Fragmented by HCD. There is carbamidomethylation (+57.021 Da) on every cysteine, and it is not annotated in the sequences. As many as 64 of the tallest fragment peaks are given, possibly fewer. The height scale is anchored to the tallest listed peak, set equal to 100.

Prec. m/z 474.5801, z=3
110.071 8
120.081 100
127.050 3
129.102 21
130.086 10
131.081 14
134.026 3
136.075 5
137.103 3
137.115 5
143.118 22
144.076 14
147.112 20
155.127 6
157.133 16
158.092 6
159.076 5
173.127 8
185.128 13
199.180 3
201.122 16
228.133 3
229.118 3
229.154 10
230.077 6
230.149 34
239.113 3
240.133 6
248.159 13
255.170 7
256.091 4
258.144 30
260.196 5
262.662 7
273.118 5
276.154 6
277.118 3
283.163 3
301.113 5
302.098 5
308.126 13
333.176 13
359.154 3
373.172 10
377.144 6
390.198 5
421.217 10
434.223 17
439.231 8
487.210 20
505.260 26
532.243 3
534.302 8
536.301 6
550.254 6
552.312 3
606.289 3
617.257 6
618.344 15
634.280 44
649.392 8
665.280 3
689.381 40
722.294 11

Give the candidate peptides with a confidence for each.
[+43.0058]-TVENFVALATGEK, probability 0.99

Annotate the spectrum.
120.081 -> imm F | 129.102 -> y(1)-H2O | 130.086 -> y(1)-NH3 | 131.081 -> internal TG-CO | 147.112 -> y(1) | 157.133 -> internal AL-CO | 159.076 -> internal TG | 185.128 -> internal AL | 201.122 -> internal VE-CO | 229.118 -> internal VE | 258.144 -> y(2)-H2O | 276.154 -> y(2) | 333.176 -> y(3) | 359.154 -> internal ATGE | 373.172 -> b(3) | 434.223 -> y(4) | 487.210 -> b(4) | 505.260 -> y(5) | 606.289 -> a(5) | 617.257 -> b(5)-NH3 | 618.344 -> y(6) | 634.280 -> b(5) | 689.381 -> y(7)

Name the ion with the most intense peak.
m/z 120.081 is identified as imm F, representing the immonium ion of phenylalanine.